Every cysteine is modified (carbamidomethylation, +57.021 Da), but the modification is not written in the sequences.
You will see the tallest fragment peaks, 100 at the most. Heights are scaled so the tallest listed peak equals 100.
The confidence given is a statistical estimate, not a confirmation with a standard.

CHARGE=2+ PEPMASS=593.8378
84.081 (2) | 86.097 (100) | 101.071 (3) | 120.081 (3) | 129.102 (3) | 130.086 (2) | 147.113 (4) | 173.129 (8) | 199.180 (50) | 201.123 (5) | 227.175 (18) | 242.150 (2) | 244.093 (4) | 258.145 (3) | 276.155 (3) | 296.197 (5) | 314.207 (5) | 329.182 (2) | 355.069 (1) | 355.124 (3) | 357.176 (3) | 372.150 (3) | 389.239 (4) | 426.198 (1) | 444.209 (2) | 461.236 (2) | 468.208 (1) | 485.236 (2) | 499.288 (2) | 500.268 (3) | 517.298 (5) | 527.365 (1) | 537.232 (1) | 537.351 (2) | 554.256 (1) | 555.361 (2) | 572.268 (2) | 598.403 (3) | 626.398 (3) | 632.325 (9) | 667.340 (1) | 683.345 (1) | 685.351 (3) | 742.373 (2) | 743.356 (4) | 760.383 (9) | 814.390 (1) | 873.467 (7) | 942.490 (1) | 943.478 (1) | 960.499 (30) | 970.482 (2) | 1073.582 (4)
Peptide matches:
1) ILSLQDQLEK | firm, 99%
Formula: C52H91N13O18
Calculated monoisotopic mass: 1185.6605 Da
Explained intensity: 90%
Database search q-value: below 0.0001
Neutral mass: 1185.661 Da
Stretches of unproven order: none
Fragment ions: 147.113 [y1], 276.155 [y2], 389.239 [y3], 517.298 [y4], 632.325 [y5], 760.383 [y6], 873.467 [y7], 960.499 [y8], 1073.582 [y9], 227.175 [b2], 314.207 [b3], 129.102 [y1-H2O], 130.086 [y1-NH3], 258.145 [y2-H2O], 499.288 [y4-H2O], 500.268 [y4-NH3], 742.373 [y6-H2O], 743.356 [y6-NH3], 942.490 [y8-H2O], 943.478 [y8-NH3], 296.197 [b3-H2O], 199.180 [a2], 173.129 [int. LS-CO], 201.123 [int. LS], 242.150 [int. LQ], 244.093 [int. QD], 329.182 [int. SLQ], 357.176 [int. LQD], 372.150 [int. QDQ], 444.209 [int. SLQD], 485.236 [int. LQDQ], 84.081 [K-NH3 immonium], 86.097 [L/I immonium], 101.071 [Q immonium]
Looks chimeric with: RVVISAPSADAPM[Oxidation]FVMGVNHEK (4+), giving 555.361 [b5], 626.398 [b6], 683.345 [y6], 814.390 [y7]

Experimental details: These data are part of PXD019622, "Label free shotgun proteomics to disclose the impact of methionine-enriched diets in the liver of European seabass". Sample species: Dicentrarchus labrax. Recorded for this sample: material: liver; time: 85 days of feeding. The digest was prepared with trypsin. Which instrument? Q Exactive.